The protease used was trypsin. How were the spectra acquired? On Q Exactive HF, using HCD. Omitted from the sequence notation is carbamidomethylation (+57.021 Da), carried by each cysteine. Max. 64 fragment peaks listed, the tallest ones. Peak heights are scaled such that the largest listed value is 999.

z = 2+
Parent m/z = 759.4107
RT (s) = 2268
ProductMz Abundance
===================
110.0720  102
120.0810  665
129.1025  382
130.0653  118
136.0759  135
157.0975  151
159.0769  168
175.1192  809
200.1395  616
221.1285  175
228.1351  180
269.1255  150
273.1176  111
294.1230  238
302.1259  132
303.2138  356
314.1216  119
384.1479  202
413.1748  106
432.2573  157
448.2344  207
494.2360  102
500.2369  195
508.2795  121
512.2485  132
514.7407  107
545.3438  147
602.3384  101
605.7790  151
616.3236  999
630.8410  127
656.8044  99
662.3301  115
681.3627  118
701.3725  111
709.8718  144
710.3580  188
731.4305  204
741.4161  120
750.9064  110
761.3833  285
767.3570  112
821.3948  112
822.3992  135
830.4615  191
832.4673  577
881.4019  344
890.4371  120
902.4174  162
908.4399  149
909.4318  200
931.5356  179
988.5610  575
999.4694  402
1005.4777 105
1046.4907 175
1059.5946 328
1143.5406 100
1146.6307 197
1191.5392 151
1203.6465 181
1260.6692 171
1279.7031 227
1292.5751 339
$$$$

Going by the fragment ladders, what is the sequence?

The precursor ion at m/z 759.4107 carries charge 2+, so its neutral mass is 1516.807 Da.

y series read C-terminus first; origin at water plus a proton (19.018):
y1 175.1192: +156.1014 = R
y2 303.2138: +128.0946 = K
y3 432.2573: +129.0435 = E
y4 545.3438: +113.0865 = L/I
y6 832.4673: +287.1235 = a gap that fits M + R, or T + W (order open)
y7 931.5356: +99.0683 = V
y8 988.5610: +57.0254 = G
y9 1059.5946: +71.0336 = A
y10 1146.6307: +87.0361 = S
y11 1203.6465: +57.0158 = G
y12 1260.6692: +57.0227 = G
Final y -> MH+: 257.14 = a gap that fits E + K, or R + T (order open)

Sequence with mass gaps: [gap 257.14]GGSAGV[gap 287.1235]LEKR. L stands for leucine or isoleucine, which have the same mass.

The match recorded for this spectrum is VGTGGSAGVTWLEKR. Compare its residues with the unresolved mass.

257.14 Da is VGT, whose residues add up to 257.138.
287.1235 Da is TW, whose residues add up to 287.127.
Peptide mass: 1516.800 Da (calculated).

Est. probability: 0.99
Assignments: 129.10 [a2] | 157.10 [b2] | 175.12 [y1] | 228.14 [internal AGV] | 273.12 [internal GTGG] | 303.21 [y2] | 432.26 [y3] | 512.25 [b7-H2O] | 545.34 [y4] | 630.84 [y12++] | 681.36 [y13++] | 709.87 [y14++] | 832.47 [y6] | 931.54 [y7] | 988.56 [y8] | 1059.59 [y9] | 1146.63 [y10] | 1203.65 [y11] | 1260.67 [y12]